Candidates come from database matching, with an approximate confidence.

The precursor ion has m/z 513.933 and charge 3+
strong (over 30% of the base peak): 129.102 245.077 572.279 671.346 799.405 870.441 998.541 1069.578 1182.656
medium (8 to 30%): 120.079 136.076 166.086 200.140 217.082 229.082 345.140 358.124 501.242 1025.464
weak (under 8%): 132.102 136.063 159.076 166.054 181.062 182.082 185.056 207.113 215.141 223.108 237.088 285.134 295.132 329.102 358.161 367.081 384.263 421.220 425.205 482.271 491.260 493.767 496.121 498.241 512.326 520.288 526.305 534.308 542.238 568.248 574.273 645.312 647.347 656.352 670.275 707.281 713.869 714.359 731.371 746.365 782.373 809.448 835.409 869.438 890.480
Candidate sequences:
* [Acetyl]-ADEIAKAQVARPGGD | very high
Chemical formula: C64H106N20O24
Theoretical neutral mass: 1538.7689 Da
Cleavages seen: 11 of 14
Protein: Adenosine 5'-monophosphoramidase HINT1 (HINT1, P49773)
Protein positions: 2-16
Stretches of unproven order: P12-D15
What each peak is: 870.44: y9+, 1069.58: y11+, 572.28: y6+, 671.35: y7+, 1182.66: y12+, 998.54: y10+, 245.08: internal DE, 799.41: y8+, 200.14: internal AK, 229.08: b2+, 217.08: internal DE-CO, 358.12: b3+, 345.14: y4+, 501.24: y5+, 647.35: y13-H2O++, 782.37: y8-NH3+, 656.35: y13++, 713.87: y14++, 491.26: y10-NH3++, 384.26: internal IAKA, 869.44: b8+, 358.16: internal DEI

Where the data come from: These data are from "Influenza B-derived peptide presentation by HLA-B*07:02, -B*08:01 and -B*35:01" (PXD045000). Sample source (organism): Homo sapiens. Experimental condition: strain: C1R.B*35:01; material: B-lymphoblastoid cells; genotype: transfected with HLA-B*35:01; treatment: uninfected; extract: HLA class I peptides immunopurified with W6/32 antibody; fraction: pool 3. No protease step here; the peptides were measured undigested. Note that the instrument was Q Exactive.